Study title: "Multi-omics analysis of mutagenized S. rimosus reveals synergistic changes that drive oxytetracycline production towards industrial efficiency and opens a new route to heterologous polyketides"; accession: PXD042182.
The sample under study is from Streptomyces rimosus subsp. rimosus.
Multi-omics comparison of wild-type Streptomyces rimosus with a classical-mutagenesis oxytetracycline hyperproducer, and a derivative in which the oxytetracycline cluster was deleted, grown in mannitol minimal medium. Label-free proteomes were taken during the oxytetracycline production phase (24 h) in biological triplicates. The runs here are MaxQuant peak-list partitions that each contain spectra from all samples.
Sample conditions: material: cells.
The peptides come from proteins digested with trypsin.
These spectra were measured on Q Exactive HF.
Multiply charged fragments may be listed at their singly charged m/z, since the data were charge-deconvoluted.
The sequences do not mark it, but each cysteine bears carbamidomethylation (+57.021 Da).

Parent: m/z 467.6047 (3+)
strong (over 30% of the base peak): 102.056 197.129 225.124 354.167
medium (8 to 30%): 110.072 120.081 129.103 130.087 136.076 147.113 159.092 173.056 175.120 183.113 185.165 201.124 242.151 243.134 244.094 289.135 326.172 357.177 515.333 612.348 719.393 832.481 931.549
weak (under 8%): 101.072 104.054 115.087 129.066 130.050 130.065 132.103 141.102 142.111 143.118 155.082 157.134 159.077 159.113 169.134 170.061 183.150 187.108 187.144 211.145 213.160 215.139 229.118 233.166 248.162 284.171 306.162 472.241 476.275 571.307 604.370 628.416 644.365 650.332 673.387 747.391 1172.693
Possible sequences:
1) LDGALVLDKDITK [secure, 99%]
Molecular formula: C62H109N15O21 | Calculated mass: 1399.7922 Da | Mass error: +0.0 ppm | Matched intensity: 18% | Cleavages seen: 10 of 12 | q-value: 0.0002 | Species: Streptomyces rimosus | Neutral mass: 1399.792 Da
Peak labels: 147.113 y1, 248.162 y2, 476.275 y4, 604.370 y5, 719.393 y6, 832.481 y7, 931.549 y8, 1172.693 y11, 644.365 y12++, 229.118 b2, 357.177 b4, 129.103 y1-H2O, 130.087 y1-NH3, 201.124 a2